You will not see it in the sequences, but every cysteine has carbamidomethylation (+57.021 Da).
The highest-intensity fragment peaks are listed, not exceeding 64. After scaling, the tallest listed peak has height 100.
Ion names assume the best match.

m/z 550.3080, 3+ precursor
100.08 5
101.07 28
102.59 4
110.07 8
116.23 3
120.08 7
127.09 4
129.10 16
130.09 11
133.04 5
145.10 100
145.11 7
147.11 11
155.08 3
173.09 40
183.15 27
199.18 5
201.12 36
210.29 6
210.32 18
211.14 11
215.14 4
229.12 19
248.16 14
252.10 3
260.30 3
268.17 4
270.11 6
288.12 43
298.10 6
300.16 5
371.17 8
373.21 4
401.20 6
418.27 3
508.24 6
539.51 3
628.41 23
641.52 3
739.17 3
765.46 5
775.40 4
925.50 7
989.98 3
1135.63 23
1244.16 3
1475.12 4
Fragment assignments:
| m/z | ion |
|---|---|
| 110.07 | Imm-H |
| 129.10 | y1-H2O |
| 130.09 | y1-NH3 |
| 133.04 | Imm-C(cam) |
| 145.10 | a2 |
| 147.11 | y1 |
| 155.08 | b2-H2O |
| 173.09 | b2 |
| 183.15 | int IP-CO |
| 201.12 | y4-NH3++ |
| 211.14 | int IP |
| 215.14 | int LT |
| 229.12 | int DL |
| 248.16 | y2 |
| 268.17 | int PIG |
| 270.11 | b3-H2O |
| 288.12 | b3 |
| 298.10 | int CH |
| 300.16 | int ADL |
| 371.17 | int PLC |
| 401.20 | b4 |
| 418.27 | y4 |
| 508.24 | int PLCH |
| 628.41 | y6 |
| 765.46 | y7 |
| 925.50 | y8 |
| 1135.63 | y10 |
Best match: TADLIPLCHPIGLTK (0.99)
Mods: only the fixed ones; Elemental formula: C74H125N19O21S; Theoretical neutral mass: 1647.9018 Da; Mass error: +0.2 ppm; Bonds covered: 10 of 14; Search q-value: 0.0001

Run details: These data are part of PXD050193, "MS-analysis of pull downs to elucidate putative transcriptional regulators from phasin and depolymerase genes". Source species: Cupriavidus necator H16. Biotinylated promoter DNA on streptavidin magnetic beads pulled down proteins from French-press lysates. Eluates were separated by SDS-PAGE, then in-gel reduced, alkylated and trypsin-digested, and desalted on C18 StageTips. Analysis used a 50 cm C18 nanoLC column on a Q Exactive HF, DDA top10 HCD. Experimental condition: strain: Re2058/pCB113 (derived from H16); material: promoter pull-down eluate from crude protein extract; medium: mineral salts medium with canola oil and urea; treatment: promoter DNA pull-down. Cleavage enzyme: trypsin. Acquired on Q Exactive HF. Charge deconvolution was applied to those fragments whose charge was readable.